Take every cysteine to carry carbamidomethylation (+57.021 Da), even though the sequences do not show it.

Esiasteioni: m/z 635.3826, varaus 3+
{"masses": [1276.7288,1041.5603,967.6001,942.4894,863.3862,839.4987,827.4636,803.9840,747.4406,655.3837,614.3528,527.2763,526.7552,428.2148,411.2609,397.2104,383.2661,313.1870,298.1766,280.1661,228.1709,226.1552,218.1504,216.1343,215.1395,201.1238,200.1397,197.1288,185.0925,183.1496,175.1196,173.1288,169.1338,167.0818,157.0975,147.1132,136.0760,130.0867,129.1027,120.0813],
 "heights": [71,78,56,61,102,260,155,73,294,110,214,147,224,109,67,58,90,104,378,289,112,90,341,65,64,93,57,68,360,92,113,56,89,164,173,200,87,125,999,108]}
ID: PSILPSKDVKPKPIADAK [high]
Precursor mass error: +6.1 ppm
Explained intensity: 76%
Backbone bonds with an ion: 8 of 17
Precursor neutral mass: 1903.126 Da
Interpreted peaks: 147.1132 (y1), 218.1504 (y2), 614.3528 (y6), 839.4987 (y8), 967.6001 (y9), 747.4406 (y14(2+)), 803.9840 (y15(2+)), 185.0925 (b2), 298.1766 (b3), 411.2609 (b4), 129.1027 (y1-H2O), 130.0867 (y1-NH3), 200.1397 (y2-H2O), 201.1238 (y2-NH3), 167.0818 (b2-H2O), 280.1661 (b3-H2O), 157.0975 (a2), 383.2661 (a4), 216.1343 (internal SK), 226.1552 (internal KP), 228.1709 (internal VK), 313.1870 (internal PSK), 397.2104 (internal PIAD), 428.2148 (internal PSKD), 655.3837 (internal PSKDVK)

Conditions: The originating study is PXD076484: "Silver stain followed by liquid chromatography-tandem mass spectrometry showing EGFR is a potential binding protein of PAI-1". Species: Homo sapiens. Proteins were proteolysed with trypsin. The spectra come from Q Exactive Plus, and fragmentation was by HCD.